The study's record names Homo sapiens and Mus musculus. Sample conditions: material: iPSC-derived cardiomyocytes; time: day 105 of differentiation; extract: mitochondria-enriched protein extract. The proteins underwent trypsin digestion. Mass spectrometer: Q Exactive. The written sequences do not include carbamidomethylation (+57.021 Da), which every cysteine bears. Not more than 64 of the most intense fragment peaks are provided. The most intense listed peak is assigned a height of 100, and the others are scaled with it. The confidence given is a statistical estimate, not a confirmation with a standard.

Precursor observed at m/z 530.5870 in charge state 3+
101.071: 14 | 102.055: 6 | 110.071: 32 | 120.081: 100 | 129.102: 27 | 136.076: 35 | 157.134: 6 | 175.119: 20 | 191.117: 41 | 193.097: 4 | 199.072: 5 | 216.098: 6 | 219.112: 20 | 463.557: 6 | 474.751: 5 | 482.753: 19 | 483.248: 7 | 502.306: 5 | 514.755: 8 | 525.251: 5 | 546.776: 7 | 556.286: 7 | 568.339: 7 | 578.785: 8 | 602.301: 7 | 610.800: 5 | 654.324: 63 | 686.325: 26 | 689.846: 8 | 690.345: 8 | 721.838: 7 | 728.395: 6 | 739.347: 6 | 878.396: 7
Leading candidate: FASQQGM[Oxidation]TAYGTRR
Match confidence: probable, 90%
Calculated mass: 1588.7416 Da; Precursor error: -1.5 ppm; Share of listed intensity explained: 71%; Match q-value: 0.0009
Ions assigned: Q immonium 101.07, F immonium 120.08, Y immonium 136.08, y1+ 175.12, a2+ 191.12, int SQ 216.10, b2+ 219.11, y9-CH4SO++ 482.75, y9++ 514.76, y10++ 578.79, y12-CH4SO++ 654.32, y12++ 686.33, y13-CH4SO++ 689.85, y13-CH4SO++ isotope 690.35, y13++ 721.84